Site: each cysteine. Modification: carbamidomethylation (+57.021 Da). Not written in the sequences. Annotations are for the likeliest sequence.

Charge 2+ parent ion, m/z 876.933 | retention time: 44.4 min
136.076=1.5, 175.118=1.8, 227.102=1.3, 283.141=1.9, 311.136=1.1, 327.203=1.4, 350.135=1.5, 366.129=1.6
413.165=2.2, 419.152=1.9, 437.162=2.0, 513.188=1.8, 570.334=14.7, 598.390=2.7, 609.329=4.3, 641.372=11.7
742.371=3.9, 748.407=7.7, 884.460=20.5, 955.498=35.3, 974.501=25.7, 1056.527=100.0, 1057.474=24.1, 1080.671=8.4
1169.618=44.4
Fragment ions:
m/z 175.118: y1
m/z 570.334: y5
m/z 641.372: y6
m/z 884.460: y8
m/z 955.498: y9
m/z 1056.527: y10
m/z 1169.618: y11
m/z 513.188: b4
m/z 350.135: int(YDA)
m/z 366.129: int(SYD)
m/z 437.162: int(SYDA)
m/z 136.076: immonium Y
Proposed peptide: FSYDALTANEAPGLQR
Probability correct: 0.98
Modifications: none | Source protein: Arf-GAP domain-containing protein (CHLRE_17g715350v5, A0A2K3CPX5) | Taxon: Chlamydomonas reinhardtii | Precursor neutral mass: 1751.851 Da | Stretches of unproven order: F1-D4, N9-E10, P12-Q15

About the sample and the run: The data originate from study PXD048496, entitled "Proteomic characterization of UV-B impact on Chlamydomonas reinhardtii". Sample from Chlamydomonas reinhardtii. The study examines how UV-B exposure changes the proteome of the green alga Chlamydomonas reinhardtii, with attention to photoprotection and light-harvesting complex proteins. Cells were exposed to UV-B or kept under a UV-B-blocking filter, both under dim white light, for 16 h, in three biological replicates each. Experimental condition: material: cells, membrane-enriched pellet; treatment: UV-B; time: 16 h; medium: High Salt Medium. Peptides were produced with trypsin as the protease. Instrument of acquisition: Q Exactive HF.